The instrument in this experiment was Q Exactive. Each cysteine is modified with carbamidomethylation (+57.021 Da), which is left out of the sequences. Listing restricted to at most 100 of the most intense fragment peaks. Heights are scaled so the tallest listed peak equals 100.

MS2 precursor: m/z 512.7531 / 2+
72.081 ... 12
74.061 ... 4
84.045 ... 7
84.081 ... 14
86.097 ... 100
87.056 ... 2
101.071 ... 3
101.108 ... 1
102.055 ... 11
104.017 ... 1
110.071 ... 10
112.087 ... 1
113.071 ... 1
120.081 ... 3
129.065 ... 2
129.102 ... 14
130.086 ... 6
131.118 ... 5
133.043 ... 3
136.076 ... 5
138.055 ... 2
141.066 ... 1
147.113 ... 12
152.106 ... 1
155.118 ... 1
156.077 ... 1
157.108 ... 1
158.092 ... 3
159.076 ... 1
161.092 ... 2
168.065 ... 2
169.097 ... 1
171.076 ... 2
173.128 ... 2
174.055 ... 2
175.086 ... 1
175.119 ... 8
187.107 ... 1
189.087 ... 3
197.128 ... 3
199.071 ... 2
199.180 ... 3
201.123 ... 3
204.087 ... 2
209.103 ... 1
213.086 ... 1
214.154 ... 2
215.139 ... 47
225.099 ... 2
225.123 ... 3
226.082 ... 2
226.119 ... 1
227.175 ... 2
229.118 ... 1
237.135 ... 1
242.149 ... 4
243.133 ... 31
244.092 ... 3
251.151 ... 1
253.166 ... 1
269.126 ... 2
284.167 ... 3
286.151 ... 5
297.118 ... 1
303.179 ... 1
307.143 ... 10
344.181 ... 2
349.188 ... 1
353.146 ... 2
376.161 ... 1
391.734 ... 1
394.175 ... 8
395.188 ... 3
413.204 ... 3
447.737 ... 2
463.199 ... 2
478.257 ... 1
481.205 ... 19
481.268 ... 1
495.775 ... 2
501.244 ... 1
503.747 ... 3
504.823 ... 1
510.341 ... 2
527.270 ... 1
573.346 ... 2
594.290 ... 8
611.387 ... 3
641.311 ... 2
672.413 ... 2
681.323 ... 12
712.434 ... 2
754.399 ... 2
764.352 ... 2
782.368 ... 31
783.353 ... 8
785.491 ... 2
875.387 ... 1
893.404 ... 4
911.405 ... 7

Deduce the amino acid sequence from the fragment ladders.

The precursor appears at m/z 512.7531 with charge 2+; its neutral mass is 1023.492 Da.

y ladder, starting at 19.018 for water plus a proton, read from the C-terminus:
y1 147.113: +128.095 = K
y2 307.143: +160.030 = C(+57.02)
y3 394.175: +87.032 = S
y4 481.205: +87.030 = S
y5 594.290: +113.085 = L/I
y6 681.323: +87.033 = S
y7 782.368: +101.045 = T
y8 911.405: +129.037 = E
Subtracting the last y ion from MH+: 113.09 = L/I

Starting from a proton (1.007), the b series reads from the N-terminus:
b2 243.133: +242.126 = maybe E + L/I, or K + N; order not shown
b3 344.181: +101.048 = T

The peptide comes out as LETSISSCK, calculated mass 1023.491 Da. Note that the steps do not separate L from I.

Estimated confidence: 0.99
Peak identities: {"y1": 147.113, "y2": 307.143, "y3": 394.175, "y4": 481.205, "y5": 594.290, "y6": 681.323, "y7": 782.368, "y8": 911.405, "b2": 243.133, "b3": 344.181, "y1-H2O": 129.102, "y1-NH3": 130.086, "y3-H2O": 376.161, "y4-H2O": 463.199, "y7-H2O": 764.352, "y8-H2O": 893.404, "b2-H2O": 225.123, "b4-H2O": 413.204, "a2": 215.139, "precursor-H2O++": 503.747, "int TS-CO": 161.092, "int TS-H2O": 171.076, "int SI-CO": 173.128, "int TS": 189.087, "int SI": 201.123, "immonium T": 74.061, "immonium E-H2O": 84.045, "immonium K-NH3": 84.081, "immonium L/I": 86.097, "immonium K": 101.108, "immonium E": 102.055, "immonium C(cam)": 133.043}